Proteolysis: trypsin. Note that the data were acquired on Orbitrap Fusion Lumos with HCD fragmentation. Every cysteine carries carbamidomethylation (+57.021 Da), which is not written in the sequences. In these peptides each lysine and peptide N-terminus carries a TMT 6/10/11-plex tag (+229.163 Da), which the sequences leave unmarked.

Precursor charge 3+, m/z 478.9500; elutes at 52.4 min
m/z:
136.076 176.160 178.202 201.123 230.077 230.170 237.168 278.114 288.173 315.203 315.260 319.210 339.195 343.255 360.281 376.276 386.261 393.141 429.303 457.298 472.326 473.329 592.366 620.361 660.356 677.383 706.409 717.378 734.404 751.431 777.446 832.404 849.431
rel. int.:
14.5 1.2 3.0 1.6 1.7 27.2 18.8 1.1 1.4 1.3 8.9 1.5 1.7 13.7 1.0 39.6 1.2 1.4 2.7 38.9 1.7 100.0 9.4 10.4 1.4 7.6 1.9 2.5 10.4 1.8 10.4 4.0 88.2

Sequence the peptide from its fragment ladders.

Precursor neutral mass is 1433.828 Da (m/z 478.9500, charge state 3+).

b ladder from the N-terminus, baseline proton = 1.007:
b1 343.255: +342.248 = L/I with the terminal +229.16
b2 457.298: +114.043 = N
b3 620.361: +163.063 = Y
b4 677.383: +57.022 = G
b5 734.404: +57.021 = G
b6 849.431: +115.027 = D
Remaining mass between the last b ion and MH+ - H2O: 567.39 = a gap, not read here

These steps get as far as LNYGGD[567.39], leaving the gaps open. Read L as L or I.

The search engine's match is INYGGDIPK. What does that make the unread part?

- IPK(tmt): calculated 567.395, observed 567.39
Peptide mass: 1433.828 Da (calculated).

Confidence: confident
Labelled peaks: Imm-Y at 136.076, int. GGD at 230.077, tag ion at 230.170, y2²⁺ at 237.168, int. NY at 278.114, a1 at 315.260, b1 at 343.255, y1 at 376.276, int. YGGD at 393.141, a2 at 429.303, b2 at 457.298, y2 at 473.329, a3 at 592.366, b3 at 620.361, b4-NH3 at 660.356, b4 at 677.383, a5 at 706.409, b5-NH3 at 717.378, b5 at 734.404, b6-NH3 at 832.404, b6 at 849.431